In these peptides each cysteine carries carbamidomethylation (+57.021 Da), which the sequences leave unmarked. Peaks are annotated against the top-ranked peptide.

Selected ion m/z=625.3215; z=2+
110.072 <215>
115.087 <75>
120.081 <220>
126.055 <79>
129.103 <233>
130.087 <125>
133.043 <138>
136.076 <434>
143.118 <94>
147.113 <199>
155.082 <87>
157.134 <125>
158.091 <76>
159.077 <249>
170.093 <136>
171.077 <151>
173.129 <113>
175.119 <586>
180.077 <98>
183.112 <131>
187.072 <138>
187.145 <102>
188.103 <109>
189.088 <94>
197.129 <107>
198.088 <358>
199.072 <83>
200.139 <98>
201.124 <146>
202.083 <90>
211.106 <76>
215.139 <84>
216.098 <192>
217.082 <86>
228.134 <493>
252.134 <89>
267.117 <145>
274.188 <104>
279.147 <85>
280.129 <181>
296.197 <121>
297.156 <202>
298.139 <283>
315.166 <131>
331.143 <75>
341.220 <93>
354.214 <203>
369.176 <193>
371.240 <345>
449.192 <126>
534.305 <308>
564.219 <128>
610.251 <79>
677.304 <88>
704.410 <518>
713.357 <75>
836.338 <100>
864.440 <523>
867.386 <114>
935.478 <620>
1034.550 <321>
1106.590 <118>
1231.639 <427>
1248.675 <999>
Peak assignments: 175.119 -> y1, 274.188 -> y2, 371.240 -> y3, 534.305 -> y4, 704.410 -> y6, 864.440 -> y7, 935.478 -> y8, 1034.550 -> y9, 216.098 -> b2, 315.166 -> b3, 158.091 -> y1-17, 354.214 -> y3-17, 198.088 -> b2-18, 199.072 -> b2-17, 297.156 -> b3-18, 298.139 -> b3-17, 369.176 -> b4-17, 188.103 -> a2, 197.129 -> internal-PV, 331.143 -> internal-VAC, 133.043 -> Imm-C(cam), 136.076 -> Imm-Y
Assignment: QSVACGIYPVR, probability 99%
Modified residues: only the fixed ones
Chemical formula: C54H88N16O16S
Theoretical neutral mass: 1248.6285 Da
Mass error: -0.0 ppm
Explained intensity: 47%
Bonds covered: 8 of 10
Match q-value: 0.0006
Residues whose order the peaks leave open: Q1-S2, G6-I7

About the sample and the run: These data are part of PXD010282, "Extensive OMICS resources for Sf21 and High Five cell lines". The study covers Spodoptera frugiperda and Trichoplusia ni. Digestion enzyme: trypsin. Peaks come from MaxQuant's processed lists, in which most multiply charged fragments are given as 1+.